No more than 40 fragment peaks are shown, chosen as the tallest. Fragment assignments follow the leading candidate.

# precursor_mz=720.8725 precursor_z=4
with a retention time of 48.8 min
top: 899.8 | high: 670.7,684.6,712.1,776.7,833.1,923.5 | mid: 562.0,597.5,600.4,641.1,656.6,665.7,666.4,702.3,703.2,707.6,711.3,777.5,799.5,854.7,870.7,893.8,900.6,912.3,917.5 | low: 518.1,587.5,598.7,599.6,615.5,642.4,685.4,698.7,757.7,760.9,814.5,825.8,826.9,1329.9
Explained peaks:
y7: 615.5
y9: 814.5
y12(2+): 562.0
y14(2+): 641.1
y15(2+): 684.6
y17(2+): 776.7
y17(3+): 518.1
y19(2+): 854.7
y24(3+): 760.9
y26(3+): 833.1
y27(3+): 870.7
y29(3+): 923.5
b11(2+): 587.5
b13(2+): 665.7
b15(2+): 757.7
y13(2+) or y7-H2O: 597.5
y28(3+) or b19-H2O(2+): 899.8
Candidates:
1) IASLTDEEKAN[Deamidated]GVIASSAGNHAQGVALGAK	85%
Precursor error: -0.5 ppm
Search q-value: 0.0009
From protein: L-threonine dehydratase catabolic TdcB (tdcB, Q182J9)
Protein positions: 61-90
Species: Clostridioides difficile
Residues whose order the peaks leave open: A2-S3, T5-D6, E7-N11, G12-V13, I14-A15, S17-A18, G19-H21, A22-Q23, G24-K30

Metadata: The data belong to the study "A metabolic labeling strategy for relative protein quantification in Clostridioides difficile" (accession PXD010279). The sample material stems from Clostridioides difficile 630. Recorded for this sample: strain: 630Δerm; material: cells; extract: cytosolic protein fraction; medium: brain heart infusion (BHI) complex medium; time: late exponential phase; internal standard: 15N-labelled cells grown on 15N-CDCM. Protein cleavage by trypsin. Run on LTQ Orbitrap Velos, fragmented with CID. Low-resolution MS/MS; allow 0.5 m/z on fragment masses.